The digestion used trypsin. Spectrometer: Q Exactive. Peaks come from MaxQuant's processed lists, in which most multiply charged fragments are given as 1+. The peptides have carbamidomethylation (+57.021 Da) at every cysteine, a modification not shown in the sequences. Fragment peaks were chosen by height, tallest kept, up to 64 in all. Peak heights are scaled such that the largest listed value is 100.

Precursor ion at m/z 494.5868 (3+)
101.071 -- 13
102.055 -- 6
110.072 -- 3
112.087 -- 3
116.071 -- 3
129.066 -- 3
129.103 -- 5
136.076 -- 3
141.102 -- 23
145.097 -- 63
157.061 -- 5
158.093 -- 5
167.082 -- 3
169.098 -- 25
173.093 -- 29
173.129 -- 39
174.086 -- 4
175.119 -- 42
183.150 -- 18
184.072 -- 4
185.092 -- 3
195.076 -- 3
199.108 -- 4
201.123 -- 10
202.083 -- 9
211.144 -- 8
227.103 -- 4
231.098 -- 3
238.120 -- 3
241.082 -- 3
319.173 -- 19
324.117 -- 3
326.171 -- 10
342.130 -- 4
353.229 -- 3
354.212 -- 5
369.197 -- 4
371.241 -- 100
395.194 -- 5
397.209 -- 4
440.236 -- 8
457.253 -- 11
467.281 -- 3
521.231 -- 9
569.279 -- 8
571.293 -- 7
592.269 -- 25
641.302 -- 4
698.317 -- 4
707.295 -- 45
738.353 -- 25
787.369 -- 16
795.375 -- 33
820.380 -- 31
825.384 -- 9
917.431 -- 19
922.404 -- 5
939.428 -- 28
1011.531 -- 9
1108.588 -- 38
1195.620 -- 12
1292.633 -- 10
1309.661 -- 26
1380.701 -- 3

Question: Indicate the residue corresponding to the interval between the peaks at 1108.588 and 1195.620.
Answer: The separation is 87.032, consistent with serine (S) at residue mass 87.032.

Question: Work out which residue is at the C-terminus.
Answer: Arginine, R.

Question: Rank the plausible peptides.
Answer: TANSPGSGARPDPVR
Probability: 99%
Other possibilities: nothing close

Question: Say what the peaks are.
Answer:
| m/z | ion |
|---|---|
| 112.087 | immonium R-NH3 |
| 145.097 | a2 |
| 158.093 | y1-NH3 |
| 173.093 | b2 |
| 175.119 | y1 |
| 184.072 | GSG-H2O internal |
| 202.083 | GSG internal |
| 353.229 | y3-H2O |
| 354.212 | y3-NH3 |
| 371.241 | y3 |
| 1011.531 | y10 |
| 1108.588 | y11 |
| 1195.620 | y12 |
| 1292.633 | y13-NH3 |
| 1309.661 | y13 |
| 1380.701 | y14 |

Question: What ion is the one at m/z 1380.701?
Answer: That's y14 at m/z 1380.701, in other words the last 14 residues (ANSPGSGARPDPVR), charge 1+.

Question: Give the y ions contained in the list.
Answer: y1, y3, y10, y11, y12, y13 and y14.